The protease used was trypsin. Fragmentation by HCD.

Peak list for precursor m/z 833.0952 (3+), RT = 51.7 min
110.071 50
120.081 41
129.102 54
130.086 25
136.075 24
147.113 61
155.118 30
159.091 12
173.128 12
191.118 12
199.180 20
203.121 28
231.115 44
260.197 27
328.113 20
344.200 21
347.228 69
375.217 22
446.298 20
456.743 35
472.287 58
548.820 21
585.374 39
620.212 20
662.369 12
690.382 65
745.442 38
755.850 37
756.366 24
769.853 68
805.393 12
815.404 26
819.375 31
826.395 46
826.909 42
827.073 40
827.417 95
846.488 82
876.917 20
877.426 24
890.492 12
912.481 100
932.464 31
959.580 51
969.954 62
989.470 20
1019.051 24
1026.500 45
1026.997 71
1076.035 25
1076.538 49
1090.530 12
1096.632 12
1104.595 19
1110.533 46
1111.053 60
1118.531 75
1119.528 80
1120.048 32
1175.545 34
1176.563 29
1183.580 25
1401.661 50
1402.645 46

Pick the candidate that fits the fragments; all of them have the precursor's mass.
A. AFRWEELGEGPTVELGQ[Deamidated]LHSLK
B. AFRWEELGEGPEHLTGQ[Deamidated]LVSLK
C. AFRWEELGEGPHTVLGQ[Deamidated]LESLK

Pick B, AFRWEELGEGPEHLTGQ[Deamidated]LVSLK.

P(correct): 0.99
What each peak is:
  147.113 y1+
  260.197 y2+
  347.228 y3+
  446.298 y4+
  745.442 y7+
  846.488 y8+
  959.580 y9+
  1096.632 y10+
  548.820 y10++
  690.382 y13++
  375.217 b3+
  819.375 b6+
  932.464 b7+
  989.470 b8+
  1118.531 b9+
  1175.545 b10+
  1401.661 b12+
  769.853 b13++
  826.395 b14++
  876.917 b15++
  969.954 b17++
  1026.500 b18++
  1076.035 b19++
  1119.528 b20++
  129.102 y1-H2O+
  130.086 y1-NH3+
  1110.533 b20-H2O++
  191.118 a2+
  1090.530 a9+
  827.417 precursor-NH3+++
  110.071 imm. H
  120.081 imm. F
  159.091 imm. W
  877.426 b15++ isotope
  1026.997 b18++ isotope
  1076.538 b19++ isotope